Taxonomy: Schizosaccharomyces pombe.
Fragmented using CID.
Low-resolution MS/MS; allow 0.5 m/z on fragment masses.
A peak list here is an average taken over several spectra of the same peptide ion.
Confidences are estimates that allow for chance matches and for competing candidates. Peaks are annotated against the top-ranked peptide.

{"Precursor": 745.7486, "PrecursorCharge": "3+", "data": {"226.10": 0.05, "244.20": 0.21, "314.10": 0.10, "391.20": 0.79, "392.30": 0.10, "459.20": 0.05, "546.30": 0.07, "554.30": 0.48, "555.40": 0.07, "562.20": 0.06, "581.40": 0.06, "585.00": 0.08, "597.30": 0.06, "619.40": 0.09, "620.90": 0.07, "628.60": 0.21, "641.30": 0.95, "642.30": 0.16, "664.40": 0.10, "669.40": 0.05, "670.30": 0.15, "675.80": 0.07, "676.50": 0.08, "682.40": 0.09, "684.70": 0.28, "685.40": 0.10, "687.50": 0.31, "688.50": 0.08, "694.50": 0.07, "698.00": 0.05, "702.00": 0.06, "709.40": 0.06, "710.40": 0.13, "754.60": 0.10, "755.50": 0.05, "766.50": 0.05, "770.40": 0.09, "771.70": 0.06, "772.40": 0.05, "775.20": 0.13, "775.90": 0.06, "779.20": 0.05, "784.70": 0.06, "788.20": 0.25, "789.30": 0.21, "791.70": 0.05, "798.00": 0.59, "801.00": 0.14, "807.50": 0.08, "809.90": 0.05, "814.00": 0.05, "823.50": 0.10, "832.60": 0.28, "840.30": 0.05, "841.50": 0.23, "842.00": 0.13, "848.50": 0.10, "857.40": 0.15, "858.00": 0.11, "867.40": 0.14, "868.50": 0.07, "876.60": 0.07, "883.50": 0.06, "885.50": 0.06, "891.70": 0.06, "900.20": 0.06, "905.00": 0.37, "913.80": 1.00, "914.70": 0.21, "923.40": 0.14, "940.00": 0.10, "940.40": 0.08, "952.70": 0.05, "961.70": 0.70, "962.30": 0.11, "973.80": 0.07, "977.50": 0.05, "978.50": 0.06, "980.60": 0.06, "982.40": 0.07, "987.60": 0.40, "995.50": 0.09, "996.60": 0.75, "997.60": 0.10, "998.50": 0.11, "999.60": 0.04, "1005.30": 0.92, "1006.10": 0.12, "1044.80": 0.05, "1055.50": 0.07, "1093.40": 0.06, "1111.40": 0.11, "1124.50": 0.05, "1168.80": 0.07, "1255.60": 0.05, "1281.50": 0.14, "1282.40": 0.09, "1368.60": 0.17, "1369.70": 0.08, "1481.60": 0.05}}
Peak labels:
- 913.80: b16-H2O 2+
- 641.30: y5
- 1005.30: y17 2+
- 391.20: y3
- 996.60: b17 2+
- 961.70: y16 2+
- 798.00: b14 2+
- 554.30: y4
- 987.60: b17-H2O 2+
- 687.50: b6
- 832.60: b15-H2O 2+
- 684.70: b12 2+
- 788.20: b7
- 841.50: b15 2+
- 244.20: y2
- 1368.60: b12
- 642.30: y5 isotope
- 857.40: a8
- 867.40: y7
- 923.40: b16 2+
- 775.20: y13 2+
- 998.50: b9
- 392.30: y3 isotope
- 314.10: b3
- 848.50: y14 2+
- 754.60: y6
- 770.40: b7-H2O
- 995.50: y8
- 619.40: y10 2+
- 688.50: b6 isotope
- 1369.70: b12 isotope
- 555.40: y4 isotope
- 868.50: y7 isotope
- 620.90: b11 2+
- 978.50: y8-NH3
- 885.50: b8
- 980.60: b9-H2O
- 226.10: y2-H2O
- 1124.50: y9
- 1481.60: b13
- 669.40: b6-H2O
- 977.50: y8-H2O
- 755.50: y6 isotope
- 999.60: b9 isotope
Sequence: LLSPEFTPIIEQLLSYFPK
Confidence: 0.99
Monoisotopic mass: 2234.2239 Da; Intensity explained: 68%; Source protein: Putative ATP-dependent RNA helicase ste13 (ste13, Q09181); Organism: Schizosaccharomyces pombe; Order not fixed by the main ion series: P4-E5, P18-K19